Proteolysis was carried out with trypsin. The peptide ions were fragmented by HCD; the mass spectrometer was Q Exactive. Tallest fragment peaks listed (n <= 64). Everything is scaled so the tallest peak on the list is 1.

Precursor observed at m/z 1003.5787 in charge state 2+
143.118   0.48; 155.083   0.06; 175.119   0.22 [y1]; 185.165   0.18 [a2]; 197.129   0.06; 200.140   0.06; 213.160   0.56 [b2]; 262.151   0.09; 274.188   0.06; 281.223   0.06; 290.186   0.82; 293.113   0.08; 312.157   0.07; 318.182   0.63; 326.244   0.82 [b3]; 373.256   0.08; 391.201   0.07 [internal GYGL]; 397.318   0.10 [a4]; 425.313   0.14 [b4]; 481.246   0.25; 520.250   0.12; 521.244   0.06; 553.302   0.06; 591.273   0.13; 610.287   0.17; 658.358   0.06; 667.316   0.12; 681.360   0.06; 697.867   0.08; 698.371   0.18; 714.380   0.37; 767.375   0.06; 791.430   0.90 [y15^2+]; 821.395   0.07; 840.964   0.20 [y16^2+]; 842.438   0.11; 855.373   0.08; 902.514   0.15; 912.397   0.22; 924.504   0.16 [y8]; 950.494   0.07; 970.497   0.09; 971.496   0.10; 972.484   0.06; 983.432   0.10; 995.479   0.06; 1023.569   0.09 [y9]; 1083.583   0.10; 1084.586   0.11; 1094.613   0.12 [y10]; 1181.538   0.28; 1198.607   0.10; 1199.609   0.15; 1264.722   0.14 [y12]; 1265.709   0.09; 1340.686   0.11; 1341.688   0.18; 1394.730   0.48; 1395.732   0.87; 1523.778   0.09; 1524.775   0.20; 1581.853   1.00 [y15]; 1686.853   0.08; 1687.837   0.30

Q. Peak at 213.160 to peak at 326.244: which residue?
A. Taking the difference yields 113.084, in agreement with leucine or isoleucine (L/I), residue mass 113.084.

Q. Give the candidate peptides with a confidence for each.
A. VIIVPGYGLAVAQAQHTLR - secure

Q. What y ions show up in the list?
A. y1, y8, y9, y10, y12, y15 and y16.

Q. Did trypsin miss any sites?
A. None present.

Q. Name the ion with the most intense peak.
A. The signal at m/z 1581.853 is annotated y15: the last 15 residues (PGYGLAVAQAQHTLR), charge 1+.